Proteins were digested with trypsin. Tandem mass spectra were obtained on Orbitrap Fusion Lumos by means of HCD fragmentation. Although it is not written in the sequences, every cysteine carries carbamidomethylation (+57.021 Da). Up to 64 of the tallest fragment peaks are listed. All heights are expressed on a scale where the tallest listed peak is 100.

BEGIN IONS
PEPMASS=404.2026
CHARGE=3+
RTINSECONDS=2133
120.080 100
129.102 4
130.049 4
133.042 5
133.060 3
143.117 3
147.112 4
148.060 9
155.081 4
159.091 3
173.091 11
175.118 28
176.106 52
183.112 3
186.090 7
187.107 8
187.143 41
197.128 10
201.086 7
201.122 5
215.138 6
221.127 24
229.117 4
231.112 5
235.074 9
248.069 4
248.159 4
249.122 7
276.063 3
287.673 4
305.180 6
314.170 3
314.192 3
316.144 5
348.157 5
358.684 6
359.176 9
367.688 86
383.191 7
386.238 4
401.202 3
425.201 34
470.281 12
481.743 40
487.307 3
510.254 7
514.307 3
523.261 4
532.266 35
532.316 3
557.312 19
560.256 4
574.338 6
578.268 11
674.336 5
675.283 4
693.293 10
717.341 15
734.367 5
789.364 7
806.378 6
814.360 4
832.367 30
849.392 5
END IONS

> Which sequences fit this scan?
FTIDCSGVRR (prob. 0.99)

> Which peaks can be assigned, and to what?
imm. F	120.080
imm. C(cam)	133.042
y1	175.118
internal TI-CO	187.143
internal TI-H2O	197.128
internal ID-CO	201.122
internal TI	215.138
a2	221.127
internal ID	229.117
b2-H2O	231.112
internal CS	248.069
b2	249.122
internal DC	276.063
y5^2+	287.673
y2-NH3	314.192
y6-H2O^2+	358.684
y6-NH3^2+	359.176
y6^2+	367.688
y7^2+	425.201
y4-NH3	470.281
y8^2+	481.743
y4	487.307
y9-H2O^2+	523.261
y9^2+	532.266
y5-NH3	557.312
y5	574.338
y6-NH3	717.341
y6	734.367
y7-NH3	832.367
y7	849.392

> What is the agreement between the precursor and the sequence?
m/z (calc) = 404.2048; error = -5.3 ppm.

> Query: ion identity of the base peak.
The ion imm. F accounts for m/z 120.080: the immonium ion of phenylalanine.